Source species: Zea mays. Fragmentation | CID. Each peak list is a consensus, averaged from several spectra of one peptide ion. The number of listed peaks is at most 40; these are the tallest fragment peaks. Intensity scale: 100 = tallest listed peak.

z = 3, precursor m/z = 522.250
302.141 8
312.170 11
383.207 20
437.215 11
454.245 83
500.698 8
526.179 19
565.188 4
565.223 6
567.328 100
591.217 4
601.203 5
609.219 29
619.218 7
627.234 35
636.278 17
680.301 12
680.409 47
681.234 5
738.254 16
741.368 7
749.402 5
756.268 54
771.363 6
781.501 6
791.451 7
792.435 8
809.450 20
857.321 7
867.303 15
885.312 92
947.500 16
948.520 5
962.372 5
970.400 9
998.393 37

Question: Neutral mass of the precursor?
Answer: The calculation (m/z − 1.00728) × 3 returns 1563.728 Da.

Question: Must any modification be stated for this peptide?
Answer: No modifications to list.

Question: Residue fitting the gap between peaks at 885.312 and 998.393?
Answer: That is a gap of 113.081, so it matches leucine or isoleucine (L/I) (residue mass 113.084).

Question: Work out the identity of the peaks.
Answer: 312.170 [y2]; 383.207 [y3]; 454.245 [y4]; 567.328 [y5]; 680.409 [y6]; 809.450 [y7]; 526.179 [b5]; 627.234 [b6]; 756.268 [b7]; 885.312 [b8]; 998.393 [b9]; 437.215 [y4-NH3]; 791.451 [y7-H2O]; 792.435 [y7-NH3]; 609.219 [b6-H2O]; 738.254 [b7-H2O]; 867.303 [b8-H2O]; 857.321 [a8]; 970.400 [a9]

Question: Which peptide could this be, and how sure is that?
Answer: HGTDDTEELLAAHR - 99%